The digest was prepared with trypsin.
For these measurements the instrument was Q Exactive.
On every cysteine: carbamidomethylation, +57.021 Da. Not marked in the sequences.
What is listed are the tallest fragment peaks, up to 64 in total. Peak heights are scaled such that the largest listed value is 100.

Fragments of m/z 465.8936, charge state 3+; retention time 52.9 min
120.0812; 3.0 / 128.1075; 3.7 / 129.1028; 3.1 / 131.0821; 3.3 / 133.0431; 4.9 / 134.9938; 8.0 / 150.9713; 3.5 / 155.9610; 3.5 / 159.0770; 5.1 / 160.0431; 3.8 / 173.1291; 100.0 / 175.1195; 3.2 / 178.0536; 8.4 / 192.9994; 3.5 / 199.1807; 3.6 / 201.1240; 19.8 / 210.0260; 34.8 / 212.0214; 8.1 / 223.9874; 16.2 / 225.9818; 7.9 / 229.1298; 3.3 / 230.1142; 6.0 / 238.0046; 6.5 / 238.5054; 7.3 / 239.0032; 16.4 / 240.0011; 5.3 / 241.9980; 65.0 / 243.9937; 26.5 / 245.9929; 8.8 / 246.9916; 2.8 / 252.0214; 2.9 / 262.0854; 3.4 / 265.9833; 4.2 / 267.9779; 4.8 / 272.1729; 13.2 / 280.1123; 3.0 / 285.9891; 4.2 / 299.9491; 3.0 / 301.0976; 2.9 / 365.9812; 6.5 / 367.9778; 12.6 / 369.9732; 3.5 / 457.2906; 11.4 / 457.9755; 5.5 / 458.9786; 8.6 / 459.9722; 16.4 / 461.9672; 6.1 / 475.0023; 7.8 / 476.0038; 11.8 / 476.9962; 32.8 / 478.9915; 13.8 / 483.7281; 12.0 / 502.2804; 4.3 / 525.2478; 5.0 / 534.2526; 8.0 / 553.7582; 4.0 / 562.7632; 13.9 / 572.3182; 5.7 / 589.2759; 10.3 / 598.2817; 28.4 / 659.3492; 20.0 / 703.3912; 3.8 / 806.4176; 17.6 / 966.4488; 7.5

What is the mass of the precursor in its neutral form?
1394.659 Da = 3 × (m/z − 1.00728).

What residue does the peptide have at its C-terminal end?
Arginine (R).

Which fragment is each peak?
y1 at 175.1195; y2 at 272.1729; y4 at 457.2906; y5 at 572.3182; y6 at 659.3492; y7 at 806.4176; y8 at 966.4488; y8++ at 483.7281; y9++ at 534.2526; y11++ at 598.2817; b2 at 201.1240; b11++ at 562.7632; y9-H2O++ at 525.2478; y11-H2O++ at 589.2759; a2 at 173.1291; int AGT at 230.1142; imm F at 120.0812; imm C(cam) at 133.0431

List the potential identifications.
SIAGTCFSDGKPR
Conf.: 0.99

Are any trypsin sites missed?
It has none.

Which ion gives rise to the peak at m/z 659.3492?
m/z 659.3492 is y6: the last 6 residues (SDGKPR), charge 1+.